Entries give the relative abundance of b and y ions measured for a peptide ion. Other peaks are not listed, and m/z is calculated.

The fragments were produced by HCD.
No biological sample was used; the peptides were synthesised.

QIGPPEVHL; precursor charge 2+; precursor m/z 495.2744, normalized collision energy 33
132.102; 5.8 y(1)+
242.150; 10.7 b(2)+
269.161; 97.3 y(2)+
297.666; 3.6 y(5)++
299.171; 3.7 b(3)+
346.192; 31.8 y(6)++
368.229; 21.0 y(3)+
374.703; 3.4 y(7)++
429.727; 5.9 b(8)++
497.272; 7.1 y(4)+
594.325; 100.0 y(5)+
691.377; 36.7 y(6)+
748.399; 68.2 y(7)+
861.483; 3.7 y(8)+

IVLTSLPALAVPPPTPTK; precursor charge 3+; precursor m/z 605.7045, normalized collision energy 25
147.113; 3.1 y(1)+
213.160; 18.1 b(2)+
320.687; 4.0 y(6)++
326.244; 2.4 b(3)+
345.213; 1.9 y(3)+
369.213; 44.8 y(7)++
418.747; 3.5 y(8)++
427.292; 3.3 b(4)+
514.324; 2.4 b(5)+
594.853; 4.8 y(12)++
627.408; 5.6 b(6)+
640.366; 10.8 y(6)+
651.395; 2.9 y(13)++
737.419; 100.0 y(7)+
795.497; 5.7 b(8)+
836.488; 6.3 y(8)+
907.525; 3.7 y(9)+
908.582; 4.9 b(9)+
979.619; 8.8 b(10)+
1188.699; 4.4 y(12)+

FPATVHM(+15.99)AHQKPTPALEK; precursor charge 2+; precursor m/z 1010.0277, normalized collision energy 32
389.239; 19.6 y(3)+
417.213; 24.3 b(4)+
516.282; 18.2 b(5)+
557.329; 100.0 y(5)+
653.341; 30.0 b(6)+
752.390; 17.5 y(13)++
755.430; 81.6 y(7)+
801.925; 20.4 y(14)++
852.448; 25.4 y(15)++
872.454; 22.8 b(16)++
883.525; 42.3 y(8)+
936.493; 29.0 y(17)++
936.975; 27.8 b(17)++
1136.531; 16.2 b(10)+
1148.642; 43.9 y(10)+
1219.679; 29.1 y(11)+
1264.625; 20.3 b(11)+
1366.715; 15.2 y(12)+
1503.774; 22.9 y(13)+

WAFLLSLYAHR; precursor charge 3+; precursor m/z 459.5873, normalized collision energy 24
175.119; 21.4 y(1)+
258.124; 36.7 b(2)+
273.643; 13.2 y(4)++
312.178; 26.9 y(2)+
330.185; 17.6 y(5)++
373.701; 35.7 y(6)++
383.215; 48.3 y(3)+
430.243; 29.1 y(7)++
486.785; 16.1 y(8)++
546.278; 100.0 y(4)+
560.319; 60.1 y(9)++
595.838; 42.7 y(10)++
659.362; 14.7 y(5)+
746.394; 70.0 y(6)+
831.476; 13.6 b(7)+
859.478; 41.8 y(7)+

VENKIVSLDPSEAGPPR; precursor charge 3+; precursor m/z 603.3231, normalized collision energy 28
175.119; 4.7 y(1)+
185.116; 2.6 y(3)++
213.627; 1.4 y(4)++
229.118; 19.3 b(2)+
249.145; 0.6 y(5)++
272.172; 3.5 y(2)+
342.208; 0.4 b(6)++
343.161; 4.1 b(3)+
357.182; 1.1 y(7)++
369.224; 19.8 y(3)+
385.724; 1.6 b(7)++
405.709; 100.0 y(8)++
426.246; 56.1 y(4)+
442.266; 0.9 b(8)++
463.222; 8.2 y(9)++
471.256; 9.0 b(4)+
497.283; 54.2 y(5)+
499.779; 10.5 b(9)++
519.764; 0.5 y(10)++
548.306; 1.6 b(10)++
563.280; 0.6 y(11)++
584.340; 17.5 b(5)+
591.822; 1.2 b(11)++
626.326; 28.1 y(6)+
683.409; 19.7 b(6)+
691.862; 1.0 b(13)++
713.358; 28.4 y(7)+
733.404; 0.7 y(14)++
770.441; 22.9 b(7)+
790.426; 3.6 y(15)++
810.410; 53.8 y(8)+
854.947; 1.7 y(16)++
883.525; 7.2 b(8)+
925.437; 9.6 y(9)+
998.552; 26.0 b(9)+
1038.521; 1.1 y(10)+
1125.553; 2.3 y(11)+
1182.636; 0.8 b(11)+
1224.622; 1.4 y(12)+
1337.706; 0.7 y(13)+

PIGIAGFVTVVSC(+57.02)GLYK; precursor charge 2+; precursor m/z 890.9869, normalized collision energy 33
147.113; 26.0 y(1)+
211.144; 37.1 b(2)+
268.166; 100.0 b(3)+
381.250; 36.3 b(4)+
452.287; 16.0 b(5)+
640.312; 12.7 y(5)+
656.377; 18.7 b(7)+
727.344; 30.3 y(6)+
826.413; 22.0 y(7)+
1026.529; 28.1 y(9)+
1125.597; 20.5 y(10)+
1272.666; 16.9 y(11)+
1329.687; 32.0 y(12)+
1400.724; 32.4 y(13)+

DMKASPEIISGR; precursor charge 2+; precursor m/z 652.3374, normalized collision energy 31
175.119; 4.0 y(1)+
232.140; 2.0 y(2)+
247.075; 4.4 b(2)+
319.172; 7.9 y(3)+
375.170; 7.0 b(3)+
386.222; 1.0 y(7)++
429.738; 1.9 y(8)++
432.257; 7.4 y(4)+
446.207; 32.1 b(4)+
529.304; 51.6 y(10)++
533.239; 20.3 b(5)+
545.341; 8.3 y(5)+
594.824; 23.5 y(11)++
674.383; 3.6 y(6)+
759.334; 1.2 b(7)+
771.436; 86.1 y(7)+
858.468; 81.2 y(8)+
872.418; 1.4 b(8)+
929.505; 100.0 y(9)+
985.502; 1.4 b(9)+
1057.600; 12.5 y(10)+

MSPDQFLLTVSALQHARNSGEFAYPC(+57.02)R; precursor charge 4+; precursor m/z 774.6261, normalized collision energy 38
175.119; 97.2 y(1)+
216.605; 5.7 y(3)++
219.080; 28.1 b(2)+
335.150; 9.8 y(2)+
432.202; 90.2 y(3)+
595.266; 39.9 y(4)+
666.303; 30.2 y(5)+
678.809; 9.8 y(11)++
688.334; 5.3 y(18)+++
714.328; 24.6 y(12)++
782.857; 49.4 y(13)++
813.371; 39.6 y(6)+
846.887; 38.0 y(14)++
903.429; 30.3 y(15)++
938.947; 28.2 y(16)++
974.462; 14.4 b(26)+++
982.463; 100.0 y(17)++
999.435; 10.0 y(8)+
1031.997; 44.1 y(18)++
1033.502; 14.0 b(9)+
1082.521; 55.6 y(19)++
1086.467; 10.2 y(9)+
1139.063; 40.0 y(20)++
1195.605; 15.8 y(21)++
1200.510; 13.3 y(10)+
1269.140; 11.0 y(22)++

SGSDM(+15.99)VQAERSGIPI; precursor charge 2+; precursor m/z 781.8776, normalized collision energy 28
145.061; 0.7 b(2)+
229.155; 100.0 y(2)+
232.093; 0.5 b(3)+
342.239; 0.8 y(3)+
347.120; 1.4 b(4)+
494.155; 2.1 b(5)+
539.235; 0.8 b(10)++
582.751; 0.4 b(11)++
593.224; 2.7 b(6)+
611.262; 7.5 b(12)++
642.393; 2.5 y(6)+
667.804; 4.1 b(13)++
716.330; 2.3 b(14)++
721.282; 1.4 b(7)+
771.436; 3.0 y(7)+
792.319; 0.6 b(8)+
842.473; 6.1 y(8)+
921.362; 0.8 b(9)+
970.532; 7.7 y(9)+
1069.600; 3.7 y(10)+
1077.463; 1.6 b(10)+
1164.495; 0.6 b(11)+
1216.635; 0.6 y(11)+
1221.516; 4.2 b(12)+
1334.600; 44.7 b(13)+